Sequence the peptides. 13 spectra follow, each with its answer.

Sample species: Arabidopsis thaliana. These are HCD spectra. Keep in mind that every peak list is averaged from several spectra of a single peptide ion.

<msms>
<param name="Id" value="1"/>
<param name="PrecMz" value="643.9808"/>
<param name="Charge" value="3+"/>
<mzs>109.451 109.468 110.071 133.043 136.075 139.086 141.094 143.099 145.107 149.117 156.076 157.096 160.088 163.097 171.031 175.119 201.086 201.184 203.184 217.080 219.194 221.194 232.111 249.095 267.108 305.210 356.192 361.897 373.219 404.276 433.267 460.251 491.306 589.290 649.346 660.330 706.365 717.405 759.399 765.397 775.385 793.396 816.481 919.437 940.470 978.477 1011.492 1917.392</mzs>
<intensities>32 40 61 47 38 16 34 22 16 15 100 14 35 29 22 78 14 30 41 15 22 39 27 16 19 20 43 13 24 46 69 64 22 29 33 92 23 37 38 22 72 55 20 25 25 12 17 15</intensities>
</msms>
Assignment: [iTRAQ8plex]-QTDGSFAC[Carbamidomethyl]VAESPTR [very high, 99%]
PTMs: an iTRAQ 8-plex tag on the N-terminus and carbamidomethylation on C8
Annotation:
175.119  y1
373.219  y3
460.251  y4
589.290  y5
660.330  y6
759.399  y7
919.437  y8
433.267  b1
649.346  b3
706.365  b4
793.396  b5
940.470  b6
1011.492  b7
356.192  y3-NH3
775.385  b5-H2O
765.397  a5
201.086  int(AE)
217.080  int(TD)
133.043  imm(C(cam))
305.210  tag ion

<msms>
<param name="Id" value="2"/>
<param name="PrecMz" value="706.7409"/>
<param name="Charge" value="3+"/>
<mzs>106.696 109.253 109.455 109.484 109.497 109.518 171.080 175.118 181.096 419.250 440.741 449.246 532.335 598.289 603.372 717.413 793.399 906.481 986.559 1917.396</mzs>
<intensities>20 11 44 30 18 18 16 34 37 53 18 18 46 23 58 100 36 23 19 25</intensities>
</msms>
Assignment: [iTRAQ8plex]-NLANPTALLLSGVMMLR [very high, 99%]
PTMs: an iTRAQ 8-plex tag on the N-terminus
Annotation:
175.118  y1
793.399  y7
906.481  y8
419.250  b1
532.335  b2
603.372  b3
717.413  b4

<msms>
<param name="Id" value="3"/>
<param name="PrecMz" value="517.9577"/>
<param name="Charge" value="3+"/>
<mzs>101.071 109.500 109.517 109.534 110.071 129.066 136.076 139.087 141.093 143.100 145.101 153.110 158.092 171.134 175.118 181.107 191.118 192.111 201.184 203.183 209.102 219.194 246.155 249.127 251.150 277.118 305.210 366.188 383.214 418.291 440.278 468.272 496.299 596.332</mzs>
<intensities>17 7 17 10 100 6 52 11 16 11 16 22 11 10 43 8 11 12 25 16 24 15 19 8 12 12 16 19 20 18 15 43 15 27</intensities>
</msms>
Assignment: [iTRAQ8plex]-YQAFELIHAR [very high, 99%]
PTMs: an iTRAQ 8-plex tag on the N-terminus
Annotation:
175.118  y1
246.155  y2
383.214  y3
192.111  y3^2+
496.299  y4
468.272  b1
596.332  b2
158.092  y1-NH3
366.188  y3-NH3
440.278  a1
181.107  int(HA-CO)
209.102  int(HA)
249.127  int(FE-CO)
251.150  int(IH)
277.118  int(FE)
101.071  imm(Q)
110.071  imm(H)
136.076  imm(Y)
305.210  tag ion

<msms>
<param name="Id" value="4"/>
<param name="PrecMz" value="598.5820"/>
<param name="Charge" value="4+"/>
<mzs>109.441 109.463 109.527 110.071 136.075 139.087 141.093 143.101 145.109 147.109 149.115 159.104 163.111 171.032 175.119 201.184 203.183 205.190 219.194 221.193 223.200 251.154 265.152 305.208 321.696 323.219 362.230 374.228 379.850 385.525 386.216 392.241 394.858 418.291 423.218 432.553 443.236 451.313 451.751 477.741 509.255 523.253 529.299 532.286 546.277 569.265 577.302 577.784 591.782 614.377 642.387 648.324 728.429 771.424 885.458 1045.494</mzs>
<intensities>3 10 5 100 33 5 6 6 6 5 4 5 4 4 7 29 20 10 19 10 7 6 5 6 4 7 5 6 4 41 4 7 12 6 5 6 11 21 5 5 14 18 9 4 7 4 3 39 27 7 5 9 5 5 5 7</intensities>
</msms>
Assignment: [iTRAQ8plex]-SHLENC[Carbamidomethyl]HLLAAINYK[iTRAQ8plex] [very high, 99%]
PTMs: an iTRAQ 8-plex tag on the N-terminus, carbamidomethylation on C6 and an iTRAQ 8-plex tag on K15
Annotation:
451.313  y1
614.377  y2
728.429  y3
392.241  b1
529.299  b2
265.152  b2^2+
642.387  b3
321.696  b3^2+
771.424  b4
386.216  b4^2+
885.458  b5
443.236  b5^2+
1045.494  b6
523.253  b6^2+
591.782  b7^2+
394.858  b7^3+
648.324  b8^2+
432.553  b8^3+
110.071  imm(H)
136.075  imm(Y)
305.208  tag ion

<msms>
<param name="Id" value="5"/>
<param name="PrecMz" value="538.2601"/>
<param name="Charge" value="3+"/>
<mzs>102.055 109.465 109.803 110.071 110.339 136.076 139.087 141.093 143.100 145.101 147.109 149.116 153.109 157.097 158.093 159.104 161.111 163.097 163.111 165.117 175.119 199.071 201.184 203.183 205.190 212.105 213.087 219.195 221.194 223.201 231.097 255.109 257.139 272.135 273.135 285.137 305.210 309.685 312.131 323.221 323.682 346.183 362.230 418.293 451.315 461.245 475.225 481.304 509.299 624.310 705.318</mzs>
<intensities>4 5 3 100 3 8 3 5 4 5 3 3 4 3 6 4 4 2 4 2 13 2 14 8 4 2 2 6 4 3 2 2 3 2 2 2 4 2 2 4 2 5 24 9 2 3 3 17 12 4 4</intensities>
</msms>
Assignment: [iTRAQ8plex]-GFHFDTEEGNR [very high, 99%]
PTMs: an iTRAQ 8-plex tag on the N-terminus
Annotation:
175.119  y1
346.183  y3
475.225  y4
705.318  y6
362.230  b1
509.299  b2
323.682  b3^2+
158.093  y1-NH3
272.135  y2-NH3
481.304  a2
213.087  int(TE-H2O)
231.097  int(TE)
257.139  int(FH-CO)
285.137  int(FH)
102.055  imm(E)
110.071  imm(H)
305.210  tag ion

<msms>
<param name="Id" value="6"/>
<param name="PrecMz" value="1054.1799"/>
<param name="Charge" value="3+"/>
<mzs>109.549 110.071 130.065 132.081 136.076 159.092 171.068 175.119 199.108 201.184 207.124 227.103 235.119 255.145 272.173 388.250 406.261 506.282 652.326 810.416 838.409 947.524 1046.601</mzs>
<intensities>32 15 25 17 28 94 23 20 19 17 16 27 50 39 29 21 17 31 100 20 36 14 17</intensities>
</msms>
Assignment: [iTRAQ8plex]-TMDWYTQNPEWWGDVSGALLPHPR [high, 90%]
PTMs: an iTRAQ 8-plex tag on the N-terminus
Annotation:
175.119  y1
272.173  y2
506.282  y4
1046.601  y10
406.261  b1
652.326  b3
838.409  b4
255.145  y2-NH3
810.416  a4
199.108  int(PE-CO)
207.124  int(PH-CO)
227.103  int(PE)
235.119  int(PH)
110.071  imm(H)
136.076  imm(Y)
159.092  imm(W)

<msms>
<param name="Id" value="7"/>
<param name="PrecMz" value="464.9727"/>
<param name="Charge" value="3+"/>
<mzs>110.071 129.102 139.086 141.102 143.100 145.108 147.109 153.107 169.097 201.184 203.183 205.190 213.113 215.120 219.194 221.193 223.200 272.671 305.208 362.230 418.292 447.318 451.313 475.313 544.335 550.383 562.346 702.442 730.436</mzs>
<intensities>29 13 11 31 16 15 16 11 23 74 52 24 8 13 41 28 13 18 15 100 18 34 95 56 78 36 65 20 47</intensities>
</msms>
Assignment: [iTRAQ8plex]-GISPALVK[iTRAQ8plex] [very high, 99%]
PTMs: an iTRAQ 8-plex tag on the N-terminus and an iTRAQ 8-plex tag on K8
Annotation:
451.313  y1
550.383  y2
362.230  b1
475.313  b2
562.346  b3
730.436  b5
544.335  b3-H2O
447.318  a2
702.442  a5
141.102  int(PA-CO)
169.097  int(PA)
305.208  tag ion

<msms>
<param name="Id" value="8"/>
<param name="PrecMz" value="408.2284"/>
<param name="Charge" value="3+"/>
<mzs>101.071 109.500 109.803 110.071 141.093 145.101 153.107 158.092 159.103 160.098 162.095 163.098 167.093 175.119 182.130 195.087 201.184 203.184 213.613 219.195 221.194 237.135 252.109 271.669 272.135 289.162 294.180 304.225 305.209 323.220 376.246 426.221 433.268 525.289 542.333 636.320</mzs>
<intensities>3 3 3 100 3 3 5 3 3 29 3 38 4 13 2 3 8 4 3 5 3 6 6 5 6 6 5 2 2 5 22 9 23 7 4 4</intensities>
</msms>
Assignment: [iTRAQ8plex]-AGHQVHNR [very high, 99%]
PTMs: an iTRAQ 8-plex tag on the N-terminus
Annotation:
175.119  y1
289.162  y2
426.221  y3
213.613  y3^2+
525.289  y4
376.246  b1
433.268  b2
158.092  y1-NH3
272.135  y2-NH3
636.320  y5-NH3
542.333  a3
167.093  int(GH-CO)
195.087  int(GH)
237.135  int(VH)
252.109  int(HN)
101.071  imm(Q)
110.071  imm(H)
305.209  tag ion

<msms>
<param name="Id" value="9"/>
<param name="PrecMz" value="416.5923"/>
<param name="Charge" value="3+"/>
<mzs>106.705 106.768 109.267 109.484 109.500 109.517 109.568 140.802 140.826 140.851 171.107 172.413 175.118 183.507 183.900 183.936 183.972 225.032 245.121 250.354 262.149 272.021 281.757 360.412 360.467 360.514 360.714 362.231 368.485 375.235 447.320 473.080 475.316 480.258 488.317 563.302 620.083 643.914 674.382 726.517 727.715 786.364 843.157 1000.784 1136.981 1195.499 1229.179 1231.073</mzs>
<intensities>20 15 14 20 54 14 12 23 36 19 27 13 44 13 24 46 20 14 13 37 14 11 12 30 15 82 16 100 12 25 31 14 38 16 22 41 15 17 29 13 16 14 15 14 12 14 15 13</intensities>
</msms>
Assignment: [iTRAQ8plex]-GLVGEIISR [very high, 99%]
PTMs: an iTRAQ 8-plex tag on the N-terminus
Annotation:
175.118  y1
262.149  y2
375.235  y3
488.317  y4
674.382  y6
362.231  b1
475.316  b2
245.121  y2-NH3
447.320  a2

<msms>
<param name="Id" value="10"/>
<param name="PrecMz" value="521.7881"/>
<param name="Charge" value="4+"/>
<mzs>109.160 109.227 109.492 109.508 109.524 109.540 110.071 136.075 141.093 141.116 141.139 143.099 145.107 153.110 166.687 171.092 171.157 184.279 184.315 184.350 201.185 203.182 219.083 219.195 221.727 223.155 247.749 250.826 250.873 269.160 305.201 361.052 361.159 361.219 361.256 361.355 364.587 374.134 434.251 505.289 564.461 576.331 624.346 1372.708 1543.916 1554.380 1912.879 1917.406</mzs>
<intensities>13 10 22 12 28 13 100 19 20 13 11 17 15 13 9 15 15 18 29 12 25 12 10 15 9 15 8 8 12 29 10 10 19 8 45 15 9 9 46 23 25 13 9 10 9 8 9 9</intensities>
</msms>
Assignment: [iTRAQ8plex]-EAAM[Oxidation]ATYDK[iTRAQ8plex]PIHI [high, 90%]
PTMs: an iTRAQ 8-plex tag on the N-terminus, oxidation on M4 and an iTRAQ 8-plex tag on K9
Annotation:
269.160  y2
434.251  b1
505.289  b2
576.331  b3
361.159  int(AAM[Oxidation]A)
110.071  imm(H)
136.075  imm(Y)

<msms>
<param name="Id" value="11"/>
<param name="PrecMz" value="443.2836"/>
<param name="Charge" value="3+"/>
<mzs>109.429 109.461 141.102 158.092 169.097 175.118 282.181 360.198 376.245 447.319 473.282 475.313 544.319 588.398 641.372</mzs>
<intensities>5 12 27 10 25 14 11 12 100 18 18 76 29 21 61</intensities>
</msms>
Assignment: [iTRAQ8plex]-AVLVPALQGR [very high, 99%]
PTMs: an iTRAQ 8-plex tag on the N-terminus
Annotation:
175.118  y1
360.198  y3
473.282  y4
544.319  y5
641.372  y6
376.245  b1
475.313  b2
588.398  b3
158.092  y1-NH3
447.319  a2
141.102  int(PA-CO)
169.097  int(PA)
282.181  int(PAL)

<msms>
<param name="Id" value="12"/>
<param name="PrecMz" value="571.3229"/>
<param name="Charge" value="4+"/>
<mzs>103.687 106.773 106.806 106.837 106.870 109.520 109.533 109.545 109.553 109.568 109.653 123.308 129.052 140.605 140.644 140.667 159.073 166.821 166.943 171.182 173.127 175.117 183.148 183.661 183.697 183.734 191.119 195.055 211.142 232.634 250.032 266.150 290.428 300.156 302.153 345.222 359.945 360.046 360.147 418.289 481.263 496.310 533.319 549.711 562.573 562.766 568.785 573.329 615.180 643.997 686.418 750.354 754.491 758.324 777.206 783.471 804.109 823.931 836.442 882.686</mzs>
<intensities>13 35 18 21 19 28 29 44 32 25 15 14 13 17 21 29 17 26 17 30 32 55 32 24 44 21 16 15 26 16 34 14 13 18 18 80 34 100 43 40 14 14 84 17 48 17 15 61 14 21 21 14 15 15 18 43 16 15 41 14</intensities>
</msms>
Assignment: [iTRAQ8plex]-IDFSSIFATVNPIIDAVR [high, 90%]
PTMs: an iTRAQ 8-plex tag on the N-terminus
Annotation:
175.117  y1
345.222  y3
573.329  y5
686.418  y6
783.471  y7
418.289  b1
533.319  b2
836.442  b5-H2O
300.156  int(IDA)

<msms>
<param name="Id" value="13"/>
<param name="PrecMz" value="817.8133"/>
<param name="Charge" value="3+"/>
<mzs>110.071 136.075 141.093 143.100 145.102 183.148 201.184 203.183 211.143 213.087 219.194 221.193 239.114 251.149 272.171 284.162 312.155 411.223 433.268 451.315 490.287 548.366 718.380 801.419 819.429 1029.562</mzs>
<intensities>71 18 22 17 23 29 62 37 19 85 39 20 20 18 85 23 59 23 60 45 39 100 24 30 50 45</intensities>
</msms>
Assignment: [iTRAQ8plex]-QGPMTPLPDVVIIHTPK[iTRAQ8plex] [high, 90%]
PTMs: an iTRAQ 8-plex tag on the N-terminus and an iTRAQ 8-plex tag on K17
Annotation:
451.315  y1
548.366  y2
433.268  b1
490.287  b2
718.380  b4
819.429  b5
1029.562  b7
801.419  b5-H2O
183.148  int(PL-CO)
211.143  int(PL)
213.087  int(PD)
239.114  int(HT)
251.149  int(IH)
312.155  int(PDV)
411.223  int(PDVV)
110.071  imm(H)